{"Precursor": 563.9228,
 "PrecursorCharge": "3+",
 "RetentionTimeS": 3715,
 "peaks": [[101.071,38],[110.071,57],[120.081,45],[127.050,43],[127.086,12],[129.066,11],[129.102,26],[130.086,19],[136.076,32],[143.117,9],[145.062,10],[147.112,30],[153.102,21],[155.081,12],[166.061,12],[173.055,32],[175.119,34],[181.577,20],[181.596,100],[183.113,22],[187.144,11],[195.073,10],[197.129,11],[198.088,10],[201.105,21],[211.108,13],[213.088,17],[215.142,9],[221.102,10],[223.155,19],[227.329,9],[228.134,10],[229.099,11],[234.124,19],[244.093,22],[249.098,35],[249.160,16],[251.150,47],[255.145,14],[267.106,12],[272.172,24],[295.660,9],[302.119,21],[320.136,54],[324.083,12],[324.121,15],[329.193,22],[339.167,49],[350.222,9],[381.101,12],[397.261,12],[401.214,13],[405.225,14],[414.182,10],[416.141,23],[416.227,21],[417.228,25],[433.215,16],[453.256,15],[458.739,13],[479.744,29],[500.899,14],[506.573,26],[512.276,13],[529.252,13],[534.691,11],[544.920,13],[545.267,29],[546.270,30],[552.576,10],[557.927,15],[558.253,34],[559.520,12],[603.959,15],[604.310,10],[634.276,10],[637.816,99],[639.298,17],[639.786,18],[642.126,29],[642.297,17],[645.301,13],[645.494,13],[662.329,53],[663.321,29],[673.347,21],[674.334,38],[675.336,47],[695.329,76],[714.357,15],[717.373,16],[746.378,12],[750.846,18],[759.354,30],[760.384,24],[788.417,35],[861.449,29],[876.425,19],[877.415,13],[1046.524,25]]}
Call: GDQDPMGQTSFEHLK, secure
Explained intensity: 30%
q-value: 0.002
Observed mass: 1688.747 Da
Annotation:
147.112 → y1
397.261 → y3
760.384 → y6
861.449 → y7
1046.524 → y9
637.816 → y11^2
695.329 → y12^2
759.354 → y13^2
506.573 → y13^3
173.055 → b2
416.141 → b4
129.102 → y1-H2O
130.086 → y1-NH3
255.145 → y4-NH3^2
750.846 → y13-NH3^2
145.062 → a2
557.927 → precursor-H2O^3
558.253 → precursor-NH3^3
414.182 → int. PMGQ
101.071 → Imm-Q
110.071 → Imm-H
120.081 → Imm-F

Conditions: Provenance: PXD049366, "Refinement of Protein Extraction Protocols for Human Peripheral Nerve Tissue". Sample species: Homo sapiens. Experimental condition: material: sural nerve tissue, fresh frozen; extract: RIPA buffer then 8 M urea, Bullet Blender; dose: 10000 µg tissue. The protease here was trypsin. Spectra from Orbitrap Eclipse, fragmentation method HCD.